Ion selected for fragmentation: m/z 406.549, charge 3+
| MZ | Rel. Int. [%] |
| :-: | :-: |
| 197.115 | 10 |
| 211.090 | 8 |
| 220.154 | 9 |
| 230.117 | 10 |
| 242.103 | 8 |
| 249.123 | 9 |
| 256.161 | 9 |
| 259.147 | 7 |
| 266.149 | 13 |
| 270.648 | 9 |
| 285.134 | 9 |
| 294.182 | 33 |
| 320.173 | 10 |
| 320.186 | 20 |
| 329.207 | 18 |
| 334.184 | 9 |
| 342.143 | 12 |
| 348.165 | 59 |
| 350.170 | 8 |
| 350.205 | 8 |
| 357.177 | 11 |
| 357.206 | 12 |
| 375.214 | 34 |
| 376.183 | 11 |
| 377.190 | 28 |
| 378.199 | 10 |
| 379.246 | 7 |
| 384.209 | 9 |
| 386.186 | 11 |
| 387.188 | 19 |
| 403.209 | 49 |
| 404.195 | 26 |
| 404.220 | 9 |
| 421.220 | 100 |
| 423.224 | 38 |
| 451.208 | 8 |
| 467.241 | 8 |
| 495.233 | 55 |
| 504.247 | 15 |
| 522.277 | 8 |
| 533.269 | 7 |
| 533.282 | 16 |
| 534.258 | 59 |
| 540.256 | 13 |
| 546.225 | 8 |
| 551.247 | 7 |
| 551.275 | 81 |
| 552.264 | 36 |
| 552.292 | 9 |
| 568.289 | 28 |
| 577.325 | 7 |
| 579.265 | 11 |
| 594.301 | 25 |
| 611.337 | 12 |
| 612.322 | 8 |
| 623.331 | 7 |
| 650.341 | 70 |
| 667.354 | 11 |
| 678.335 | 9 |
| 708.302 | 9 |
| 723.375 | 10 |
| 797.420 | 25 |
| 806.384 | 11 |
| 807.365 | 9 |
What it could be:
1. MVTHVVQEFK (confidence 75%)
Precursor neutral mass: 1216.625 Da
Assigned peaks:
- y2, 294.182
- y3, 423.224
- y4, 551.275
- y5, 650.341
- y6(2+), 375.214
- b5, 568.289
- b6, 667.354
- b6(2+), 334.184
- y4-H2O, 533.269
- y4-NH3, 534.258
- b4-H2O, 451.208
- int. VQE, 357.177
- int. VQEF, 504.247

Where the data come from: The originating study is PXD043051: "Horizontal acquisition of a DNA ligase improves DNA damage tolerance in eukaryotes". The sample originates from Adineta vaga. Experimental condition: material: whole animal soluble protein extract. Protease for the digest: trypsin. The instrument was timsTOF Pro.